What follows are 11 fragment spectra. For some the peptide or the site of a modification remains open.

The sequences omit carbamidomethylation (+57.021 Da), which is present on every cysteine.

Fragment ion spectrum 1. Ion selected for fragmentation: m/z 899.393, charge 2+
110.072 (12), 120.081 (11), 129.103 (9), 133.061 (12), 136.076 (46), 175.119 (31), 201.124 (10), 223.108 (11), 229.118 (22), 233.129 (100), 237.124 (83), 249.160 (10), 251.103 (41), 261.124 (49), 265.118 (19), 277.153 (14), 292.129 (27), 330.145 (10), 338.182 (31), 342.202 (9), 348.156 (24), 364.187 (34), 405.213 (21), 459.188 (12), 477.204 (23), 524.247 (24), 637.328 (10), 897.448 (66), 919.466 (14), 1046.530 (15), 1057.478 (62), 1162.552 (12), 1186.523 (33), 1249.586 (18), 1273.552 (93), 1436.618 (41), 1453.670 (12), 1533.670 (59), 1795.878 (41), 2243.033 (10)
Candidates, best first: {"TYPYSECPYLGEYR": "firm"}
Modifications: only the fixed ones | Order taken from the database: T1-Y2, P8-Y9, G11-E12
Marked peaks: y1 = 175.119 | y2 = 338.182 | y4 = 524.247 | y5 = 637.328 | y7 = 897.448 | y8 = 1057.478 | y9 = 1186.523 | y10 = 1273.552 | y11 = 1436.618 | y12 = 1533.670 | b2 = 265.118 | a2 = 237.124 | internal-YS-CO = 223.108 | internal-YP-CO = 233.129 | internal-YL-CO = 249.160 | internal-YS = 251.103 | internal-YP = 261.124 | internal-YL = 277.153 | internal-PYS-H2O = 330.145 | internal-PYS = 348.156 | imm(Y) = 136.076

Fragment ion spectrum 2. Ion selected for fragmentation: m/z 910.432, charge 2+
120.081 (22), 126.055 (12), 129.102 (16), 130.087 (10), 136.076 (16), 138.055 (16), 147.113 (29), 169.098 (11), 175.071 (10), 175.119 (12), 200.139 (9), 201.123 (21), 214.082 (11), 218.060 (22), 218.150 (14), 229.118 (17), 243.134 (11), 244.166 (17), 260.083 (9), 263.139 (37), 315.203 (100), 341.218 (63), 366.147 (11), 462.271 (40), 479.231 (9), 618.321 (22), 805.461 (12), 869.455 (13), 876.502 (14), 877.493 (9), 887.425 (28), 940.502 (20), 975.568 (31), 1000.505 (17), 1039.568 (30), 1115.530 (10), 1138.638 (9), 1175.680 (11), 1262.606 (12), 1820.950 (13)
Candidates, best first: {"SSGSDM(ox)TVVAFM(ox)IFPAK": "firm"}
Modifications: oxidation on M6 and oxidation on M12 | Order taken from the database: G3-T7, F11-I13
Marked peaks: y1 = 147.113 | y2 = 218.150 | y3 = 315.203 | y4 = 462.271 | y7 = 869.455 | y8 = 940.502 | y9 = 1039.568 | y10 = 1138.638 | b2 = 175.071 | y1-H2O = 129.102 | y1-NH3 = 130.087 | y2-H2O = 200.139 | y2-NH3 = 201.123 | y7-CH4SO = 805.461 | y8-CH4SO = 876.502 | y9-CH4SO = 975.568 | y11-CH4SO = 1175.680 | b3-H2O = 214.082 | internal-PA = 169.098 | internal-AFM(ox) = 366.147 | internal-AFM(ox)I = 479.231 | imm(F) = 120.081

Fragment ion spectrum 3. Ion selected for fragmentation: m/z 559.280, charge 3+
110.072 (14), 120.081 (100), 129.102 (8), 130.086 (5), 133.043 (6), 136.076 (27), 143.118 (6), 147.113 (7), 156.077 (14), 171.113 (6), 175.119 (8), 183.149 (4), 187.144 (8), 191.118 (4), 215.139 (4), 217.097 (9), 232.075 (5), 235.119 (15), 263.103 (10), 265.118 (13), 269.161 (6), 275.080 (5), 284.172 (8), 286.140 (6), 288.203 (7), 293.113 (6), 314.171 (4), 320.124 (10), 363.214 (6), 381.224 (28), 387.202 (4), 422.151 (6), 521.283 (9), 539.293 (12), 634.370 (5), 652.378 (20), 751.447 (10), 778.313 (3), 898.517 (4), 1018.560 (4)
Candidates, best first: {"FDGLACNFVLGTPHK": "firm"}
Modifications: only the fixed ones | Order taken from the database: F1-D2, L4-N7, G11-T12
Marked peaks: y1 = 147.113 | y2 = 284.172 | y3 = 381.224 | y3++ = 191.118 | y5 = 539.293 | y6 = 652.378 | y7 = 751.447 | y8 = 898.517 | b2 = 263.103 | b3 = 320.124 | b7 = 778.313 | y1-H2O = 129.102 | y1-NH3 = 130.086 | y3-H2O = 363.214 | y5-H2O = 521.283 | y6-H2O = 634.370 | internal-GL-CO = 143.118 | internal-GL = 171.113 | internal-AC = 232.075 | internal-PH = 235.119 | internal-CN = 275.080 | internal-DGL = 286.140 | internal-CNF = 422.151 | imm(H) = 110.072 | imm(F) = 120.081 | imm(C(cam)) = 133.043

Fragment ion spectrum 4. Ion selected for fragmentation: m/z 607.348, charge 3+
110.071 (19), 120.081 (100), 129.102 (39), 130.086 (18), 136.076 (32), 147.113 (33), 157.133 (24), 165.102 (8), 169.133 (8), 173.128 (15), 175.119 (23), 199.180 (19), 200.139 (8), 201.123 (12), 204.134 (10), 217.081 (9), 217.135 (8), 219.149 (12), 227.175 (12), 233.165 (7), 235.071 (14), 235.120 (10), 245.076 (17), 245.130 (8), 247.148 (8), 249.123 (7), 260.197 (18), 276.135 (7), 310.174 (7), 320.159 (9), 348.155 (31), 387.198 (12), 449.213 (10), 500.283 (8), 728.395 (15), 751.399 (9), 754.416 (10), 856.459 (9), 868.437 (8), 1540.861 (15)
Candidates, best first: {"LLVPHVDPVVLDVNYK": "good"}
Modifications: none | Order taken from the database: V3-V10, L11-N14
Marked peaks: y1 = 147.113 | y2 = 310.174 | y6 = 751.399 | b2 = 227.175 | y1-H2O = 129.102 | y1-NH3 = 130.086 | a2 = 199.180 | internal-PHVD = 449.213 | imm(H) = 110.071 | imm(Y) = 136.076

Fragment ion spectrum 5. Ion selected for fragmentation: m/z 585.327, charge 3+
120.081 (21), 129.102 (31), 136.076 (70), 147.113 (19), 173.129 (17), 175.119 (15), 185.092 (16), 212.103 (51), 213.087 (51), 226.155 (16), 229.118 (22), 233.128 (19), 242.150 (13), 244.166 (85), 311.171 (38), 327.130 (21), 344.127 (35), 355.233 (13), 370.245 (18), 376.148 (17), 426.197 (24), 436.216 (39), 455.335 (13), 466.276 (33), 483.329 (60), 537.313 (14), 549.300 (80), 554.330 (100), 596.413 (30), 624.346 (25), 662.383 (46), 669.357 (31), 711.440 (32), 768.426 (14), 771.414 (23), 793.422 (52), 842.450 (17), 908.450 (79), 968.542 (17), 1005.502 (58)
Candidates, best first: {"KGALLIDSSTVDPNVPK": "firm"}
Modifications: none | Order taken from the database: K1-L4, S8-T10, P13-V15
Marked peaks: y1 = 147.113 | y2 = 244.166 | y5 = 554.330 | y6 = 669.357 | y7 = 768.426 | b4 = 370.245 | b5 = 483.329 | b6 = 596.413 | b7 = 711.440 | y1-H2O = 129.102 | y2-H2O = 226.155 | b3-H2O++ = 120.081 | b10-H2O = 968.542 | a5 = 455.335 | internal-GAL = 242.150 | internal-PNV = 311.171 | internal-DPN = 327.130 | internal-GALL = 355.233 | internal-VDPN = 426.197

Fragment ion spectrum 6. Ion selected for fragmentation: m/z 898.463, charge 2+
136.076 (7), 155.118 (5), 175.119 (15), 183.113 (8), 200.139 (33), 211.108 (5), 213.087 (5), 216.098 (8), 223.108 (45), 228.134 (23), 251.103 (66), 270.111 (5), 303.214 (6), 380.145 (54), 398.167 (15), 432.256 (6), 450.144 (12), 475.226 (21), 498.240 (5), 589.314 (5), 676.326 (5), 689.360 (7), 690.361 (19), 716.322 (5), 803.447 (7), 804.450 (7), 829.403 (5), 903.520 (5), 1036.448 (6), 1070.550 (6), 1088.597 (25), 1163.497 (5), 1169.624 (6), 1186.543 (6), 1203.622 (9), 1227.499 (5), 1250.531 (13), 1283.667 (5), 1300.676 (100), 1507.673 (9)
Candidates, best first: {"EAANQLVQIIENNPDK": "fair"}
Marked peaks: y6 = 716.322 | y7 = 829.403 | y9 = 1070.550 | y10 = 1169.624

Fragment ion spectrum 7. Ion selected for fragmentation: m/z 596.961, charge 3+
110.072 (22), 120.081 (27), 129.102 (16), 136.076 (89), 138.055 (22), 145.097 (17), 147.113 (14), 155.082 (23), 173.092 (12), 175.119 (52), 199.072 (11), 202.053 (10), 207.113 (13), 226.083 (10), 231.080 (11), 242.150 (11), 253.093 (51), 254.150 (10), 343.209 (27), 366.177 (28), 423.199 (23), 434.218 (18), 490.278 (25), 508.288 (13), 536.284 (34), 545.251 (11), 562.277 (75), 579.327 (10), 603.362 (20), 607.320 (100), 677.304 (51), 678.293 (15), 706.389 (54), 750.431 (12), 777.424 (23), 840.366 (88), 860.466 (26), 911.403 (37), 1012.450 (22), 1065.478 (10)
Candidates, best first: {"DHLGLAVATAYDQCVR": "firm"}
Modifications: only the fixed ones | Order taken from the database: D1-H2, C14-V15
Marked peaks: y1 = 175.119 | y3 = 434.218 | y4 = 562.277 | y5 = 677.304 | y6 = 840.366 | y7 = 911.403 | y8 = 1012.450 | b2 = 253.093 | b3 = 366.177 | b4 = 423.199 | b5 = 536.284 | b6 = 607.320 | b7 = 706.389 | b8 = 777.424 | y4-NH3 = 545.251 | y9-H2O = 1065.478 | b9-H2O = 860.466 | a5 = 508.288 | a6 = 579.327 | internal-AT-CO = 145.097 | internal-AT-H2O = 155.082 | internal-AT = 173.092 | internal-GLA = 242.150 | imm(H) = 110.072 | imm(Y) = 136.076

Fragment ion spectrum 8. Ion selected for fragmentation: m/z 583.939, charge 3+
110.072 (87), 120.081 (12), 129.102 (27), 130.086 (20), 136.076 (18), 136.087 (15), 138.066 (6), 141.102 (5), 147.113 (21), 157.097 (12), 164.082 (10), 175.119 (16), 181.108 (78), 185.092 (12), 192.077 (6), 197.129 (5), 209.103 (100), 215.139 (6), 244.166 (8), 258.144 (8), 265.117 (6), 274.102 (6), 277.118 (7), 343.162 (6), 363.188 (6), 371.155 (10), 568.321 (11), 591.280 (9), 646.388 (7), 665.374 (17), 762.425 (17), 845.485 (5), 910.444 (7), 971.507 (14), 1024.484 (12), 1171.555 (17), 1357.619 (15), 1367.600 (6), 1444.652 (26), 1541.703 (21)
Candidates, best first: {"HAPSGEFNYRPMSEK": "firm"}
Modifications: none | Order taken from the database: H1-A2, G5-E6, Y9-R10, P11-M12, S13-E14
Marked peaks: y1 = 147.113 | y3 = 363.188 | y5 = 591.280 | y7 = 910.444 | y8 = 1024.484 | y9 = 1171.555 | y11 = 1357.619 | y12 = 1444.652 | y13 = 1541.703 | b2 = 209.103 | y1-H2O = 129.102 | y1-NH3 = 130.086 | y2-H2O = 258.144 | a2 = 181.108 | internal-PS-CO = 157.097 | internal-PS = 185.092 | internal-SGE = 274.102 | internal-EF = 277.118 | internal-PSGE = 371.155 | imm(H) = 110.072 | imm(F) = 120.081 | imm(Y) = 136.076

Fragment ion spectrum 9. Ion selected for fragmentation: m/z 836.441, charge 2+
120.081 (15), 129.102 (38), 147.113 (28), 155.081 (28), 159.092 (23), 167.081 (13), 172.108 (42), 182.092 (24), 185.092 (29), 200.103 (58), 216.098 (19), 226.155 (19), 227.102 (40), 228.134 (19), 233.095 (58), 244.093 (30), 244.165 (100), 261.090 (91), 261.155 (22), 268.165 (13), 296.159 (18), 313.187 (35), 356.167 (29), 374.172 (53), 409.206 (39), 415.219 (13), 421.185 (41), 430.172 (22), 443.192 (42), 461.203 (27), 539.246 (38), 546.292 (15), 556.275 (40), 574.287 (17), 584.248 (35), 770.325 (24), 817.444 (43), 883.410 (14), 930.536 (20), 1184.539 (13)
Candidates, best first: {"QAINEWLPEFSIPK": "firm"}
Modifications: none | Order taken from the database: Q1-A2, N4-E5, P8-I12
Marked peaks: y1 = 147.113 | y2 = 244.165 | y7 = 817.444 | y8 = 930.536 | b2 = 200.103 | b3 = 313.187 | b5 = 556.275 | y1-H2O = 129.102 | y2-H2O = 226.155 | b2-H2O = 182.092 | b3-NH3 = 296.159 | b5-NH3 = 539.246 | a2 = 172.108 | internal-PEF = 374.172 | internal-NEW = 430.172 | internal-PEFS = 461.203 | internal-PEFSI = 574.287 | imm(F) = 120.081 | imm(W) = 159.092

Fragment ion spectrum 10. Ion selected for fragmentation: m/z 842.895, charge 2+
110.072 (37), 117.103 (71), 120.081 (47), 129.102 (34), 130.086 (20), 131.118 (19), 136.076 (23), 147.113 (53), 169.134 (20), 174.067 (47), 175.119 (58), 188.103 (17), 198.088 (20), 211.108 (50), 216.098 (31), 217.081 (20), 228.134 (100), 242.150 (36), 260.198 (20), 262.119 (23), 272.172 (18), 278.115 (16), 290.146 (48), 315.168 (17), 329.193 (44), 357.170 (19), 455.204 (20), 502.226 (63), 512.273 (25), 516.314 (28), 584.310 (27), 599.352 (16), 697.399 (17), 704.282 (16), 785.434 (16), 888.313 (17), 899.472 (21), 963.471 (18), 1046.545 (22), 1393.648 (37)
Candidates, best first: {"VQSEMFNWM(ox)ANAIK": "good"}
Modifications: oxidation on M9 | Order taken from the database: V1-Q2, E4-F6, N7-M9, A10-A12
Marked peaks: y1 = 147.113 | y2 = 260.198 | y5 = 516.314 | y8 = 963.471 | b2 = 228.134 | b3 = 315.168 | y1-H2O = 129.102 | y1-NH3 = 130.086 | y6-CH4SO = 599.352 | y7-CH4SO = 785.434 | y8-CH4SO = 899.472 | y9-CH4SO = 1046.545 | b2-NH3 = 211.108 | imm(F) = 120.081

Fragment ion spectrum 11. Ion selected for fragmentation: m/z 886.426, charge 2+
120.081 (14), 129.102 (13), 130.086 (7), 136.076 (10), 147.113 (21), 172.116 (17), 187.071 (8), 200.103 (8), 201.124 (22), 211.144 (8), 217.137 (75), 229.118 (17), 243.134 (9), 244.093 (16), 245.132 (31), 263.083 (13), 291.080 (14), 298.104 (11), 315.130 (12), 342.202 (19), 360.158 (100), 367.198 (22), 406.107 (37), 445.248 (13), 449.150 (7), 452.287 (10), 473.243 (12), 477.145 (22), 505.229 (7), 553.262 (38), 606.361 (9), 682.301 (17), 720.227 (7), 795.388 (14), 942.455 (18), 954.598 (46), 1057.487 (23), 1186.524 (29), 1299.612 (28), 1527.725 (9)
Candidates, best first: {"MLDILEDFLEGEGYK": "firm"}
Modifications: none | Order taken from the database: M1-L2, G11-E12, G13-Y14
Marked peaks: y1 = 147.113 | y3 = 367.198 | y5 = 553.262 | y6 = 682.301 | y7 = 795.388 | y8 = 942.455 | y9 = 1057.487 | y10 = 1186.524 | y11 = 1299.612 | y13 = 1527.725 | b2 = 245.132 | b3 = 360.158 | b4 = 473.243 | y1-H2O = 129.102 | y1-NH3 = 130.086 | a2 = 217.137 | a4 = 445.248 | internal-EG = 187.071 | internal-LD-CO = 201.124 | internal-LD = 229.118 | internal-LE = 243.134 | internal-GEG = 244.093 | internal-LDI = 342.202 | internal-LEDF = 505.229 | imm(F) = 120.081 | imm(Y) = 136.076

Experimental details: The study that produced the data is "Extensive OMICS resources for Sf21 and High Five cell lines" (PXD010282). Organisms in this study: Spodoptera frugiperda and Trichoplusia ni. Digestion was done with trypsin. Fragments with a clear isotope pattern were recalculated as singly charged ions.